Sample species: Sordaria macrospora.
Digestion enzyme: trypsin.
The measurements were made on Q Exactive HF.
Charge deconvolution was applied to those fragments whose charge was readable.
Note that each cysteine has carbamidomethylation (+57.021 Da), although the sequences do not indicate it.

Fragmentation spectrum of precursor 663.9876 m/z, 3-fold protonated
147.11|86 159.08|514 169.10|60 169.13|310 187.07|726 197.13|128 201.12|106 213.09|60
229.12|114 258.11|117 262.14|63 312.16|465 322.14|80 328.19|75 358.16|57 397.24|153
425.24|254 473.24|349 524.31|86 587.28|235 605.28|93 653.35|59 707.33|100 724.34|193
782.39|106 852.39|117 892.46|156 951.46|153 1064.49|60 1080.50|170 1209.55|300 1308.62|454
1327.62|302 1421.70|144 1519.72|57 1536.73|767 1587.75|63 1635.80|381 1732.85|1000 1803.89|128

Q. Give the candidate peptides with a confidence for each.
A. DAAPVDIVEEVQHNPNDK 99%

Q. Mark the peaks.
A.
147.11  y1
159.08  a2
169.10  internal AP
169.13  internal PV-CO
187.07  b2
197.13  internal PV
201.12  internal DI-CO
229.12  internal DI
258.11  b3
262.14  y2
312.16  internal PVD
328.19  internal VDI
358.16  internal VEE
425.24  internal PVDI
473.24  y4
524.31  internal PVDIV
587.28  y5
605.28  y10++
653.35  internal PVDIVE
724.34  y6
852.39  y7
951.46  y8
1080.50  y9
1209.55  y10
1308.62  y11
1421.70  y12
1519.72  y13-NH3
1536.73  y13
1635.80  y14
1732.85  y15
1803.89  y16

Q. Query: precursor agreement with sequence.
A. The expected m/z is 663.9886, making the error -1.5 ppm.

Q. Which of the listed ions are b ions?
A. b2 and b3.

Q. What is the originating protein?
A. Siderophore iron transporter (SMACR_06384, A0A8S8ZNW5), residues 11 to 28.